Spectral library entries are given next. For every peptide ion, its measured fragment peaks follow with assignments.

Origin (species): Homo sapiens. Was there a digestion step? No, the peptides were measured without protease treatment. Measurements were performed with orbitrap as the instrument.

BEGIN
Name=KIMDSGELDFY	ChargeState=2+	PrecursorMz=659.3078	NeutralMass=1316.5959
Mass|Abund|annotation
91.06|1|
110.07|3|
120.08|100|F immonium
123.04|2|
129.10|19|
136.08|29|Y immonium
145.54|1|
147.04|1|
165.06|22|
182.08|38|y_1+
187.07|1|GE internal
197.17|3|
203.10|2|
205.10|2|
214.19|1|a_2+
215.12|3|
224.18|2|b_2-H2O+
229.12|8|LD internal
235.11|9|DF-CO internal
237.09|3|
242.19|1|b_2+
263.10|4|DF internal
274.10|1|SGE internal
329.15|17|y_2+
369.26|1|
373.23|3|b_3+
389.13|1|DSGE internal
488.25|6|b_4+
502.22|2|
520.17|3|
539.33|1|
575.28|1|b_5+
617.24|2|
632.30|1|b_6+
633.25|2|
677.42|1|
734.36|1|
743.35|1|b_7-H2O+
748.28|2|
761.35|17|b_7+
846.44|2|a_8+
874.44|6|b_8+
961.47|1|a_9+
971.45|2|b_9-H2O+
989.46|44|b_9+
1108.52|2|
1136.55|1|b_10+
END
Assignment confidence: almost certain